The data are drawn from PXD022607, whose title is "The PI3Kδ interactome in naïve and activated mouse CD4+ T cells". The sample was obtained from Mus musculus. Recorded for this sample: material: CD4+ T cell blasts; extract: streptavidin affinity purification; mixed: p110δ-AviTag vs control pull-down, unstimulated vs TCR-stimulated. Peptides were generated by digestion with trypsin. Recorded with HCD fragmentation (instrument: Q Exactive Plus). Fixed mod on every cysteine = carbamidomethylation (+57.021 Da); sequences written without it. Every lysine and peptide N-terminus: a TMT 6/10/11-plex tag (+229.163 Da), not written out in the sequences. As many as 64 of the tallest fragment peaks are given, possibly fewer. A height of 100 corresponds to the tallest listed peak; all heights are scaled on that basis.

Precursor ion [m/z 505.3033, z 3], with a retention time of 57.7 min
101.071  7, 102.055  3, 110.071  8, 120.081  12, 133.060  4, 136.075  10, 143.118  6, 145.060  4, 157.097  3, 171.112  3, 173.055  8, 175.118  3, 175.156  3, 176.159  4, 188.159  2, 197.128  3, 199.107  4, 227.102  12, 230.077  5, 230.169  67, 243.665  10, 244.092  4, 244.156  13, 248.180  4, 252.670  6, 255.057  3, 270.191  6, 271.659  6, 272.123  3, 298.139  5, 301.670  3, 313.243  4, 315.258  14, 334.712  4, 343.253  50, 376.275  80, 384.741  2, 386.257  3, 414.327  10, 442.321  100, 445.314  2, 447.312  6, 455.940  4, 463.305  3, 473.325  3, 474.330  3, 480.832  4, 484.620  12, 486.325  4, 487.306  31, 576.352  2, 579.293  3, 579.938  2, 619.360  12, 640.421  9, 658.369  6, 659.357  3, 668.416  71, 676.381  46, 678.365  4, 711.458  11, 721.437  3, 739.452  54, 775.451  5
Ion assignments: 376.275 y1 +K; 252.670 y2++ +Q; 619.360 y3 +D; 676.381 y4 +G; 775.451 y5 +V; 343.253 b1 +L; 442.321 b2 +V; 668.416 b4 +PE; 739.452 b5 +A; 486.325 y2-H2O; 487.306 y2-NH3; 244.156 y2-NH3++; 301.670 y3-NH3++; 658.369 y4-H2O; 659.357 y4-NH3; 721.437 b5-H2O; 315.258 a1; 414.327 a2; 640.421 a4; 711.458 a5; 143.118 internal AV-CO; 145.060 internal GD-CO; 157.097 internal VG; 171.112 internal AV; 173.055 internal GD; 197.128 internal VP; 199.107 internal PE-CO; 227.102 internal PE; 244.092 internal DQ; 272.123 internal VGD; 298.139 internal PEA; 101.071 Q immonium; 102.055 E immonium; 230.169 intact tag
Leading candidate: LVPEAVGDQK
P(correct): 0.99
Elemental formula: C62[13C]8H118N14[15N]2O20; Error: -2.4 ppm; Backbone bonds with an ion: 8 of 9; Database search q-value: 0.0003; Protein: Cysteine--tRNA ligase, cytoplasmic (Cars1, Q9ER72); Protein positions: 369-378; Protein's organism: Mus musculus; Precursor neutral mass: 1512.888 Da; Stretches of unproven order: P3-E4